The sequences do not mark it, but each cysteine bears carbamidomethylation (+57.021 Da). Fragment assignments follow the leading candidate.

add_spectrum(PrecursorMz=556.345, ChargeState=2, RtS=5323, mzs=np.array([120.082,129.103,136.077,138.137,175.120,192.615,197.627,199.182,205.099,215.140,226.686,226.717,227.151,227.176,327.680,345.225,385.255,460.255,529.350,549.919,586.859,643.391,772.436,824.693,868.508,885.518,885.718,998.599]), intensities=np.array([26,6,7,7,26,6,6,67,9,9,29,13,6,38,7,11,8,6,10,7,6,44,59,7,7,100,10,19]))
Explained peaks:
885.518,y7
199.182,a2
772.436,y6
643.391,y5
227.176,b2
175.120,y1
998.599,y8
529.350,y4
Peptide: LLLENQLLR (99%)
PTMs: none
Chemical formula: C50H90N14O14
Theoretical neutral mass: 1110.6761 Da
Matched intensity: 65%
Bonds covered: 6 of 8
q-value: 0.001
Protein: X-box-binding protein 1 (XBP1, P17861)
Location: 112-120
Neutral mass: 1110.675 Da

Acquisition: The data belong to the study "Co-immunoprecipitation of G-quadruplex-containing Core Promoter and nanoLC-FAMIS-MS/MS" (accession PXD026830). Species: Homo sapiens. The sample: strain: HEK293T; material: nuclear extract; extract: pull-down with biotinylated G4-containing core promoter DNA; treatment: vehicle (DMSO). The protein sample was treated with trypsin for digestion. Instrument = Orbitrap Exploris 480; fragmentation = HCD.